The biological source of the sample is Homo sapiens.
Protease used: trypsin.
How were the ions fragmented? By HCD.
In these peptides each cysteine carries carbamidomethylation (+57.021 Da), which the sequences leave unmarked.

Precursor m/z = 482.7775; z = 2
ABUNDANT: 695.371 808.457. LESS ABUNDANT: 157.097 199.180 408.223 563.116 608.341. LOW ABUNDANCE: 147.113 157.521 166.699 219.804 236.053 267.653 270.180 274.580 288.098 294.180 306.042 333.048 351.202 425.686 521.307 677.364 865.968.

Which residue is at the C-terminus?
K (lysine).

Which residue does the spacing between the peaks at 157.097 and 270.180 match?
Gap of 113.083 observed, consistent with residue mass 113.084 for leucine or isoleucine (L/I).

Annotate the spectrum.
y1 (147.113), b1 (157.097), b2 (270.180), y2 (294.180), y3 (351.202), y4 (408.223), y5 (521.307), y6 (608.341), y7-H2O (677.364), y7 (695.371), y8 (808.457)

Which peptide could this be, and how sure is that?
  [Carbamyl]-LLSSLGGFK (very strong, 99%)

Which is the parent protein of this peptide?
Stalled ribosome sensor GCN1 (GCN1, Q92616), residues 591 to 599.

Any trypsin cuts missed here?
No, none.

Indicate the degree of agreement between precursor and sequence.
The theoretical value, m/z 482.7767, yields a relative error of +1.6 ppm.

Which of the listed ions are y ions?
y1, y2, y3, y4, y5, y6, y7 and y8.